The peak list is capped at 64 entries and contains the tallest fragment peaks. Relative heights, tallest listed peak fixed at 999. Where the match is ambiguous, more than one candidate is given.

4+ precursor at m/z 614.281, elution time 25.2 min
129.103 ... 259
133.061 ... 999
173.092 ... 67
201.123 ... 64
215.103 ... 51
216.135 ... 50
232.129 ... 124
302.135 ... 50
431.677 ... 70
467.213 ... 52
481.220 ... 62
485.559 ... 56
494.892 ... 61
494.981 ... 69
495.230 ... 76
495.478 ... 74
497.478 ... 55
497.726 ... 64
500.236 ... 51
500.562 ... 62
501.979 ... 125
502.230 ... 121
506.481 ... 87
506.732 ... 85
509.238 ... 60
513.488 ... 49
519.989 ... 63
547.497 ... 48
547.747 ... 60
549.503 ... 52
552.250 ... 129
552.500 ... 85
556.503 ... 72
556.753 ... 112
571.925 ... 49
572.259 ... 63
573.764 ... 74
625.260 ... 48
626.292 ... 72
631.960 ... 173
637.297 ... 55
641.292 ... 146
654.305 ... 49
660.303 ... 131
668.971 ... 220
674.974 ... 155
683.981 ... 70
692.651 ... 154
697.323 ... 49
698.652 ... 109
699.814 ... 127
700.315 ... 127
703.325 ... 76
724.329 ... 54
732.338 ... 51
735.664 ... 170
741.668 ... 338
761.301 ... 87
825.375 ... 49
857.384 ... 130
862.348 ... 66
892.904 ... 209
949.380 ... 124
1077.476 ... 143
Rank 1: DTRC[Carbamidomethyl]NNTSKPSHTVDAHTAEVN
Estimated confidence: 0.99
Mods: carbamidomethylation on C4
Formula: C97H156N34O39S
Calculated monoisotopic mass: 2453.0990 Da
Bonds covered: 13 of 21
Organism: Trichoplusia ni
Labelled peaks: 133.061 (y1), 173.092 (int. TA), 201.123 (int. TV), 215.103 (y2-NH3), 216.135 (int. SK), 232.129 (y2), 302.135 (int. TAE), 431.677 (b7^2), 500.562 (b13^3), 571.925 (b15^3), 572.259 (b15^3 M+1), 637.297 (int. PSHTVD), 641.292 (b17^3), 674.974 (b18^3), 698.652 (b19^3), 699.814 (b12^2), 700.315 (b12^2 M+1), 724.329 (y7-NH3), 741.668 (b20^3), 761.301 (b6), 857.384 (b15^2), 862.348 (b7), 892.904 (b16^2), 949.380 (b8), 1077.476 (b9)

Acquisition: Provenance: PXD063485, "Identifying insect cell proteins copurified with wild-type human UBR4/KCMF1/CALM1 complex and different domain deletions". Source species: Trichoplusia ni. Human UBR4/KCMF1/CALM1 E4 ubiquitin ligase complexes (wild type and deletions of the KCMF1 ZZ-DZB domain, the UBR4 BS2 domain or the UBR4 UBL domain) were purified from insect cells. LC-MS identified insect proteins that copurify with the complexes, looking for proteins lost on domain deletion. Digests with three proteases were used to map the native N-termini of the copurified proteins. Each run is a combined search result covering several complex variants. The sample: strain: High Five cells; material: purified recombinant human UBR4/KCMF1/CALM1 complex with copurified insect proteins; extract: HisTrap affinity and size-exclusion purification. Digested with Asp-N. For these measurements the instrument was Orbitrap Exploris 480 and fragmentation was done by HCD.